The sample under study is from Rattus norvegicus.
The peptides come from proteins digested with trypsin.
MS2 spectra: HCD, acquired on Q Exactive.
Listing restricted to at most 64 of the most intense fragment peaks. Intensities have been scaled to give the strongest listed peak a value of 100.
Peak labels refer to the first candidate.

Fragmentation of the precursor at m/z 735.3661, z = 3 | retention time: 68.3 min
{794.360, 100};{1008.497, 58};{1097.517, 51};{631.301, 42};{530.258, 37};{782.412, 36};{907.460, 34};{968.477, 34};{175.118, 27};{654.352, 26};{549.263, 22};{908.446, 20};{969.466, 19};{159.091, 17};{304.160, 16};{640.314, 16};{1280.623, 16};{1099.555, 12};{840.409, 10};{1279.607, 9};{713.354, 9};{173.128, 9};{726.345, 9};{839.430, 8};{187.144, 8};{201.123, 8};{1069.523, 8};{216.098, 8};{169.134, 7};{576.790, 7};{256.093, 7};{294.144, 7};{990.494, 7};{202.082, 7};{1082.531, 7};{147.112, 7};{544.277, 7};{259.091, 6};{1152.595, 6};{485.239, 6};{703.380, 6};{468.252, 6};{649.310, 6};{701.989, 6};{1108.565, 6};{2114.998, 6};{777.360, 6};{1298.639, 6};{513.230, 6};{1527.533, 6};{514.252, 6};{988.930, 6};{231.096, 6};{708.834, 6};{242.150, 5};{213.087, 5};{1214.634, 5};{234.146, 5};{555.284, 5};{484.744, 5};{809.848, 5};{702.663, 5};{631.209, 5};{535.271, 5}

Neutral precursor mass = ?
Take the m/z, subtract 1.00728, multiply what remains by 3, and you get 2203.076 Da.

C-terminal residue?
Arginine [R].

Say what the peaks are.
y(1) +R at 175.118 | y(2) +E at 304.160 | y(4) +PE at 530.258 | y(5) +T at 631.301 | y(6) +Y at 794.360 | y(7) +L at 907.460 | y(8) +T at 1008.497 | b(4) at 468.252 | b(5) +S at 555.284 | b(6) +V at 654.352 | b(7) +Q at 782.412 | b(8) +G at 839.430 | b(9) +E at 968.477 | b(9)^2 at 484.744 | b(10) +E at 1097.517 | b(10)^2 at 549.263 | b(12)^2 +VT at 649.310 | y(4)-NH3 at 513.230 | y(8)-H2O at 990.494 | b(12)-H2O at 1279.607 | b(12)-NH3 at 1280.623 | b(12)-H2O^2 at 640.314 | a(10) at 1069.523 | internal VT-CO at 173.128 | internal VT at 201.123 | internal PD at 213.087 | internal EE-CO at 231.096 | internal EE at 259.091

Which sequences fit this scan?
{"RPDVSVQGEEVTLYTPEER": "99%"}

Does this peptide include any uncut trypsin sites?
None present.

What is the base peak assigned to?
At m/z 794.360 the ion is y(6), which denotes the last 6 residues (YTPEER), charge 1+.